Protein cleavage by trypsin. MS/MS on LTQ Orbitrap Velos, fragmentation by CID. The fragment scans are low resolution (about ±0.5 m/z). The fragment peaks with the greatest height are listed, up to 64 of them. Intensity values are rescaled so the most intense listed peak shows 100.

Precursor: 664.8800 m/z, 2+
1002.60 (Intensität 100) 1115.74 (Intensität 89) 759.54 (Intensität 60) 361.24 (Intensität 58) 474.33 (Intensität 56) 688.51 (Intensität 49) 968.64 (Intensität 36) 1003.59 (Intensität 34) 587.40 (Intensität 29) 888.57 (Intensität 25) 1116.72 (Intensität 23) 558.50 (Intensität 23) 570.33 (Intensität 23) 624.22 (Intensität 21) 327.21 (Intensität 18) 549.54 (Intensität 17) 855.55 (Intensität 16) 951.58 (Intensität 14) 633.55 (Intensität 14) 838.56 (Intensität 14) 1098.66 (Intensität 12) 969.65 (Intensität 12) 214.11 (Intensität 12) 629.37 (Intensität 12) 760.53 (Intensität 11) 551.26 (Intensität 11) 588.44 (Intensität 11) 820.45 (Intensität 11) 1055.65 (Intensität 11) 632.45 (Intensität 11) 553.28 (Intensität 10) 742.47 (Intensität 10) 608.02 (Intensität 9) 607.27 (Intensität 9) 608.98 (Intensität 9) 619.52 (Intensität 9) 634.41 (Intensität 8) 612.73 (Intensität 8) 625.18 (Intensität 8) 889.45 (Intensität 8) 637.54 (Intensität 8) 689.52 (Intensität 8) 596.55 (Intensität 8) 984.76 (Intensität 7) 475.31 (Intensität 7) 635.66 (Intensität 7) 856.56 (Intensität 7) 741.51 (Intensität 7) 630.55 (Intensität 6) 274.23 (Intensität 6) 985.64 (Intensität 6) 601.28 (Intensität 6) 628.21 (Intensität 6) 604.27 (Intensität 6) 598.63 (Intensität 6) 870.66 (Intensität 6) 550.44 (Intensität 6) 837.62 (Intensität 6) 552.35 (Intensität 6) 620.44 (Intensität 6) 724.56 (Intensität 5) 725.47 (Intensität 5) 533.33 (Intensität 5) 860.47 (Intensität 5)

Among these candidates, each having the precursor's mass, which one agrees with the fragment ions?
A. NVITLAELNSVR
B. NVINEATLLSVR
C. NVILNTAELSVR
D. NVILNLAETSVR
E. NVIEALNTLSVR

The answer is B, NVINEATLLSVR.

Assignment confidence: 0.99
Peak annotations:
m/z 214.11: b2
m/z 274.23: y2
m/z 327.21: b3
m/z 361.24: y3
m/z 474.33: y4
m/z 475.31: y4 13C
m/z 549.54: y10-H2O(2+)
m/z 553.28: b5-NH3
m/z 558.50: y10(2+)
m/z 570.33: b5
m/z 587.40: y5
m/z 588.44: y5 13C
m/z 608.02: y11(2+)
m/z 688.51: y6
m/z 689.52: y6 13C
m/z 741.51: y7-H2O
m/z 742.47: b7 or y7-NH3
m/z 759.54: y7
m/z 760.53: y7 13C
m/z 837.62: b8-H2O
m/z 838.56: b8-NH3
m/z 855.55: b8
m/z 856.56: b8 13C
m/z 870.66: y8-H2O
m/z 888.57: y8
m/z 889.45: y8 13C
m/z 951.58: b9-NH3
m/z 968.64: b9
m/z 969.65: b9 13C
m/z 1002.60: y9
m/z 1003.59: y9 13C
m/z 1055.65: b10
m/z 1098.66: y10-NH3
m/z 1115.74: y10
m/z 1116.72: y10 13C